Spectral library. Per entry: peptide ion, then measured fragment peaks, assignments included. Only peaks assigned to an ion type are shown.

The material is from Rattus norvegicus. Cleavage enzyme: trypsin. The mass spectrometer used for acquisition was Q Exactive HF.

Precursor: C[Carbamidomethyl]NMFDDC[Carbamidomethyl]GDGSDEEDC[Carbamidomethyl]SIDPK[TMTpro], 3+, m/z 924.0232
- mz 548.373 | intensity 100 | ann y2
- mz 663.400 | intensity 27 | ann y3
- mz 451.320 | intensity 18 | ann y1
- mz 406.121 | intensity 15 | ann b3
- mz 275.081 | intensity 15 | ann b2
- mz 783.244 | intensity 4 | ann b6
- mz 668.216 | intensity 4 | ann b5
- mz 245.077 | intensity 4 | ann internal-DE
- mz 863.516 | intensity 4 | ann y5
- mz 230.059 | intensity 3 | ann internal-C[Carbamidomethyl]S-H2O
- mz 553.190 | intensity 3 | ann b4
- mz 1115.322 | intensity 3 | ann b9
- mz 173.128 | intensity 3 | ann internal-SI-CO
- mz 356.107 | intensity 3 | ann internal-DEE-H2O
- mz 276.065 | intensity 3 | ann internal-DC[Carbamidomethyl]
- mz 305.214 | intensity 3 | ann whole tag
- mz 943.275 | intensity 2 | ann b7
- mz 645.389 | intensity 2 | ann y3-H2O
- mz 374.118 | intensity 2 | ann internal-DEE
- mz 525.194 | intensity 2 | ann a4
- mz 378.127 | intensity 2 | ann a3
- mz 389.096 | intensity 2 | ann b3-NH3
- mz 258.054 | intensity 2 | ann b2-NH3
- mz 248.070 | intensity 2 | ann internal-C[Carbamidomethyl]S
- mz 766.217 | intensity 2 | ann b6-NH3
- mz 476.181 | intensity 2 | ann internal-DC[Carbamidomethyl]SI
- mz 651.189 | intensity 2 | ann b5-NH3
- mz 1374.402 | intensity 2 | ann b12
- mz 926.247 | intensity 2 | ann b7-NH3
- mz 227.066 | intensity 2 | ann internal-DE-H2O
- mz 765.232 | intensity 2 | ann b6-H2O
- mz 201.123 | intensity 2 | ann internal-SI
- mz 489.147 | intensity 2 | ann internal-DEED
- mz 1356.392 | intensity 1 | ann b12-H2O
- mz 1259.376 | intensity 1 | ann b11
Confidence: 99%

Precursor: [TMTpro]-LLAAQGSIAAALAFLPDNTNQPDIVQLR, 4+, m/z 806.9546
- mz 840.494 | intensity 100 | ann y7
- mz 927.559 | intensity 64 | ann b7-H2O
- mz 1509.767 | intensity 62 | ann y13
- mz 1129.690 | intensity 56 | ann b9
- mz 1040.643 | intensity 47 | ann b8-H2O
- mz 945.570 | intensity 42 | ann b7
- mz 673.457 | intensity 40 | ann b4
- mz 858.537 | intensity 35 | ann b6
- mz 602.420 | intensity 34 | ann b3
- mz 1200.728 | intensity 32 | ann b10
- mz 801.516 | intensity 26 | ann b5
- mz 1492.744 | intensity 22 | ann y13-NH3
- mz 1271.766 | intensity 19 | ann b11
- mz 628.415 | intensity 18 | ann y5
- mz 120.081 | intensity 17 | ann Imm-F
- mz 1058.654 | intensity 17 | ann b8
- mz 1082.597 | intensity 16 | ann y9
- mz 968.554 | intensity 14 | ann y8
- mz 531.383 | intensity 11 | ann b2
- mz 670.280 | intensity 10 | ann internal-PDNTNQ
- mz 1297.688 | intensity 9 | ann y11
- mz 1622.852 | intensity 9 | ann y14
- mz 515.330 | intensity 8 | ann y4
- mz 416.262 | intensity 8 | ann y3
- mz 1183.643 | intensity 8 | ann y10
- mz 327.130 | intensity 7 | ann internal-PDN
- mz 917.574 | intensity 7 | ann a7
- mz 743.442 | intensity 7 | ann y6
- mz 175.119 | intensity 7 | ann y1
- mz 213.087 | intensity 7 | ann internal-PD
- mz 256.166 | intensity 6 | ann internal-LAA
- mz 418.299 | intensity 6 | ann b1
- mz 951.529 | intensity 6 | ann y8-NH3
- mz 332.197 | intensity 6 | ann internal-LAF
- mz 1030.660 | intensity 5 | ann a8
- mz 1412.716 | intensity 5 | ann y12
- mz 185.129 | intensity 5 | ann internal-LA
- mz 542.221 | intensity 5 | ann internal-PDNTN
- mz 428.178 | intensity 5 | ann internal-PDNT
- mz 200.103 | intensity 4 | ann internal-AQ
- mz 1384.848 | intensity 4 | ann b12
- mz 327.203 | intensity 4 | ann internal-IAAA
- mz 185.092 | intensity 4 | ann internal-PD-CO
- mz 1111.679 | intensity 4 | ann b9-H2O
- mz 219.113 | intensity 4 | ann internal-AF
- mz 288.203 | intensity 4 | ann y2
- mz 1280.664 | intensity 4 | ann y11-NH3
Confidence: 99%

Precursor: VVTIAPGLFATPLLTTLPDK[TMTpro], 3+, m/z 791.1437
- mz 663.399 | intensity 100 | ann y3
- mz 451.320 | intensity 21 | ann y1
- mz 282.182 | intensity 12 | ann b3-H2O
- mz 566.347 | intensity 11 | ann y2
- mz 300.192 | intensity 10 | ann b3
- mz 385.245 | intensity 10 | ann internal-VTIA
- mz 120.081 | intensity 9 | ann Imm-F
- mz 587.319 | intensity 8 | ann internal-PGLFAT
- mz 199.144 | intensity 8 | ann b2
- mz 395.265 | intensity 8 | ann b4-H2O
- mz 776.483 | intensity 8 | ann y4
- mz 171.149 | intensity 7 | ann a2
- mz 187.144 | intensity 7 | ann internal-TI-CO
- mz 215.139 | intensity 6 | ann internal-TI
- mz 286.176 | intensity 5 | ann internal-TIA
- mz 486.271 | intensity 5 | ann internal-PGLFA
- mz 268.166 | intensity 5 | ann internal-PGL
- mz 211.144 | intensity 5 | ann internal-PL
- mz 484.313 | intensity 5 | ann b5
- mz 466.302 | intensity 5 | ann b5-H2O
- mz 978.579 | intensity 4 | ann y6
- mz 1052.614 | intensity 4 | ann b11-H2O
- mz 877.532 | intensity 4 | ann y5
- mz 413.276 | intensity 4 | ann b4
- mz 305.214 | intensity 4 | ann whole tag
- mz 1301.801 | intensity 3 | ann y9
- mz 183.149 | intensity 3 | ann internal-PL-CO
- mz 324.228 | intensity 3 | ann internal-PLL
- mz 415.234 | intensity 3 | ann internal-PGLF
- mz 155.081 | intensity 3 | ann internal-PG
- mz 1070.627 | intensity 3 | ann b11
- mz 385.279 | intensity 2 | ann a4
- mz 201.123 | intensity 2 | ann internal-VT
- mz 425.276 | intensity 2 | ann internal-TPLL
- mz 751.472 | intensity 2 | ann b8
Confidence: 99%

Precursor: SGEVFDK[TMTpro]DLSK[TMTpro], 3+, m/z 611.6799
- mz 538.352 | intensity 100 | ann y2
- mz 274.103 | intensity 99 | ann b3
- mz 810.431 | intensity 57 | ann internal-FDK[TMTpro]D
- mz 1460.860 | intensity 56 | ann y7
- mz 451.320 | intensity 42 | ann y1
- mz 1313.791 | intensity 41 | ann y6
- mz 766.463 | intensity 37 | ann y4
- mz 145.061 | intensity 37 | ann b2
- mz 663.363 | intensity 33 | ann internal-DK[TMTpro]D
- mz 651.436 | intensity 30 | ann y3
- mz 1198.764 | intensity 29 | ann y5
- mz 120.081 | intensity 29 | ann Imm-F
- mz 548.336 | intensity 23 | ann internal-DK[TMTpro]
- mz 305.214 | intensity 20 | ann whole tag
- mz 373.171 | intensity 16 | ann b4
- mz 695.405 | intensity 15 | ann internal-FDK[TMTpro]
- mz 187.071 | intensity 14 | ann internal-GE
- mz 345.177 | intensity 10 | ann a4
- mz 229.118 | intensity 10 | ann internal-EV
- mz 117.066 | intensity 10 | ann a2
- mz 183.113 | intensity 9 | ann internal-LS-H2O
- mz 246.108 | intensity 9 | ann a3
- mz 201.123 | intensity 9 | ann internal-LS
- mz 1559.929 | intensity 8 | ann y8
- mz 286.140 | intensity 6 | ann internal-GEV
- mz 256.093 | intensity 5 | ann b3-H2O
- mz 776.446 | intensity 5 | ann internal-DK[TMTpro]DL
- mz 263.102 | intensity 5 | ann internal-FD
- mz 1295.780 | intensity 5 | ann y6-H2O
- mz 748.455 | intensity 5 | ann y4-H2O
- mz 1442.852 | intensity 4 | ann y7-H2O
Confidence: 99%